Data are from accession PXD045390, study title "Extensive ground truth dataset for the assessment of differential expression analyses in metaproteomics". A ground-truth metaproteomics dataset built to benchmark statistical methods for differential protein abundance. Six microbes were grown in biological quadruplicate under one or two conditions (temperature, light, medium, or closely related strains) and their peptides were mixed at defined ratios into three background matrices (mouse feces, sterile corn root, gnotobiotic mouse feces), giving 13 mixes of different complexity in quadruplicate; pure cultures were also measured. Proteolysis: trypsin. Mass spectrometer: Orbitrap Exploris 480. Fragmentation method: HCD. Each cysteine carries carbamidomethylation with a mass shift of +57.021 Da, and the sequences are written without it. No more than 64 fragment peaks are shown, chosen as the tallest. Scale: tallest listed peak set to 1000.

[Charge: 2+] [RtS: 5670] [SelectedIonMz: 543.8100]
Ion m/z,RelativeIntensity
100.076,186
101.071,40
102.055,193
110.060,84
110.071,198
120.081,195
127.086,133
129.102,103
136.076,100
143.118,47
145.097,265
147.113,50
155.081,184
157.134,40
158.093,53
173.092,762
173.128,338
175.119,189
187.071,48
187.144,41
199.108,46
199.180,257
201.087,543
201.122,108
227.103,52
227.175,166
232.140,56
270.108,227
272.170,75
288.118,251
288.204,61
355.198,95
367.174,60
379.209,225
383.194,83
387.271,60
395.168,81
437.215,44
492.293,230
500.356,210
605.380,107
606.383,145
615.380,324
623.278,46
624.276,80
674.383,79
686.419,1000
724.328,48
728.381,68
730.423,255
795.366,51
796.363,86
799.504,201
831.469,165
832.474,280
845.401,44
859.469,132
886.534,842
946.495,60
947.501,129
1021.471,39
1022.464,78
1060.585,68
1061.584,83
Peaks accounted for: 175.119 is y1 +R, 288.204 is y2 +I, 387.271 is y3 +V, 500.356 is y4 +L, 615.380 is y5 +D, 686.419 is y6 +A, 799.504 is y7 +I, 886.534 is y8 +S, 201.087 is b2 +AE, 288.118 is b3 +S, 158.093 is y1-NH3, 270.108 is b3-H2O, 383.194 is b4-H2O, 173.092 is a2, 173.128 is internal SI-CO, 187.071 is internal AD, 201.122 is internal SI, 102.055 is imm E
Peptide candidates:
* AESIADLVIR, probability 99%
Molecular formula: C47H83N13O16; Monoisotopic mass: 1085.6081 Da; Share of listed intensity explained: 52%; Precursor neutral mass: 1085.605 Da; Stretches of unproven order: A1-E2
Likely also present: ATGEAHLDPEILFGR, 3+, precursor 542.61. Ions: 232.140 is y2, 379.209 is y3, 492.293 is y4, 605.380 is y5, 795.366 is b8, 831.469 is y7, 946.495 is y8